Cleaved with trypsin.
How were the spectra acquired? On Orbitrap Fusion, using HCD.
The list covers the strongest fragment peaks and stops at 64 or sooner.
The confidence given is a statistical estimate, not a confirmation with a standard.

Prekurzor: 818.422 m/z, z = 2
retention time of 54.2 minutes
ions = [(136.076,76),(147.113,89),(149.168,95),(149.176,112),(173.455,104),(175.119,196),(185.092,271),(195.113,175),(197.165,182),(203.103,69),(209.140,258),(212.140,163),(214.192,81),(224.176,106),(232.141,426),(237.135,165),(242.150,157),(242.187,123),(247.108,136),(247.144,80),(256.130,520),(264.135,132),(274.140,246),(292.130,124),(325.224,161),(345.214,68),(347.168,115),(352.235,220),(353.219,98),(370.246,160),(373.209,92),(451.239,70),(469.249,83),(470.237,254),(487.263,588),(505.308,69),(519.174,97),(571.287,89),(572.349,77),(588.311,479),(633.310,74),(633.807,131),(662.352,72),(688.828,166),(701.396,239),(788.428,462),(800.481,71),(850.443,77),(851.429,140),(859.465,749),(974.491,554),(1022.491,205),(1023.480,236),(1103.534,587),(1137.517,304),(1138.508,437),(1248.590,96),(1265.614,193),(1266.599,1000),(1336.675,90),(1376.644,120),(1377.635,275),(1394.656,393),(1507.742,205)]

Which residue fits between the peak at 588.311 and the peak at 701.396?
Gap 113.085: leucine or isoleucine (L/I), residue mass 113.084.

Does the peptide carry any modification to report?
No modification to report.

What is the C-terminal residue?
The residue is arginine (R).

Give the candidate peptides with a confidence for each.
KIQYEDASITPNTR (confident)

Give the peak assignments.
y1	175.119
y4	487.263
y5	588.311
y6	701.396
y7	788.428
y8	859.465
y9	974.491
y10	1103.534
y11	1266.599
y11²⁺	633.807
y12	1394.656
y13	1507.742
b2	242.187
b3	370.246
b5	662.352
y4-H2O	469.249
y4-NH3	470.237
y5-NH3	571.287
y11-H2O	1248.590
y12-H2O	1376.644
y12-NH3	1377.635
y12-H2O²⁺	688.828
b2-H2O	224.176
b3-H2O	352.235
b3-NH3	353.219
a2	214.192
int IQ	242.150
int QY-CO	264.135
int QY	292.130
imm. Y	136.076
Probably mixed in: TTAVKDGDEYVLNGR/2 at m/z 819.41, with b2 203.103, y2 232.141, b3 274.140, b4 373.209, y7 850.443, y9 1022.491, y10 1137.517, y11 1265.614